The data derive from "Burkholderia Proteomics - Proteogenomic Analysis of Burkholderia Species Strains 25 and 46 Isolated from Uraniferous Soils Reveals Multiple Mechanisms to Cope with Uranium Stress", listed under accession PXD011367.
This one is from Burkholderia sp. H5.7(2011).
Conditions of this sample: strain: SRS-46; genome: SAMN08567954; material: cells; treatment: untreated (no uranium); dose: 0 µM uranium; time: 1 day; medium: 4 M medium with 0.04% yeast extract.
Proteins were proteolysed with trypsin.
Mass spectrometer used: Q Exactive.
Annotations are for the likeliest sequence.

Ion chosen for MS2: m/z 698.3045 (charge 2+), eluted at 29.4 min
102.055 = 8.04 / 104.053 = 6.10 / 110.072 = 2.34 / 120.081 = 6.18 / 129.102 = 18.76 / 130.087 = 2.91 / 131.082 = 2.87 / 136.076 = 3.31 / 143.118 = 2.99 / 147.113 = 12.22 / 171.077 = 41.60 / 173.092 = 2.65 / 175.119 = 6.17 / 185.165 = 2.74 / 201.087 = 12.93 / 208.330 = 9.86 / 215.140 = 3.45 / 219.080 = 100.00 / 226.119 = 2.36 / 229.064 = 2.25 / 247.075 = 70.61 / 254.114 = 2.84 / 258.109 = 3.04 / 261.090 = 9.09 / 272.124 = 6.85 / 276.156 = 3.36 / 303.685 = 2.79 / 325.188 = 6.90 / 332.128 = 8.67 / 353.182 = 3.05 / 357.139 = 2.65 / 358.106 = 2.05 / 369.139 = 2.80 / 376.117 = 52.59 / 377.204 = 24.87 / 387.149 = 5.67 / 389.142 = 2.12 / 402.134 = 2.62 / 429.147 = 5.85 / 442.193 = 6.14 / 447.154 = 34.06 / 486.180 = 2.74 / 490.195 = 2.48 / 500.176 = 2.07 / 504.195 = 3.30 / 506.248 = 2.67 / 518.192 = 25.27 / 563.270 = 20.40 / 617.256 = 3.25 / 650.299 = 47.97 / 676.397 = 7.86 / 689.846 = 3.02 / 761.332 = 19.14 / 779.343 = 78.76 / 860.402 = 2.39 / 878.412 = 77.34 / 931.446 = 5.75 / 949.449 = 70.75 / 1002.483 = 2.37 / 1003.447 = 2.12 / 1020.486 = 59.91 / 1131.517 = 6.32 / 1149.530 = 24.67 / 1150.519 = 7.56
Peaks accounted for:
  102.055 immonium E
  104.053 immonium M
  129.102 y1-H2O
  130.087 y1-NH3
  147.113 y1
  173.092 internal EA-CO
  201.087 internal EA
  219.080 a2
  229.064 b2-H2O
  247.075 b2
  254.114 internal EAA-H2O
  261.090 internal ME
  272.124 internal EAA
  276.156 y2
  332.128 internal MEA
  358.106 b3-H2O
  376.117 b3
  377.204 y3
  429.147 b4-H2O
  447.154 b4
  490.195 a5
  506.248 y4
  518.192 b5
  563.270 y5
  617.256 b6
  650.299 y6
  761.332 y7-H2O
  779.343 y7
  860.402 y8-H2O
  878.412 y8
  931.446 y9-H2O
  949.449 y9
  1002.483 y10-H2O
  1020.486 y10
  1131.517 y11-H2O
  1149.530 y11
Matches:
#1 DMEAAVESGETEK - 99%
Mods: none
Formula: C55H90N14O26S
Calculated monoisotopic mass: 1394.5871 Da
Explained intensity: 85%
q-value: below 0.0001
Observed mass: 1394.594 Da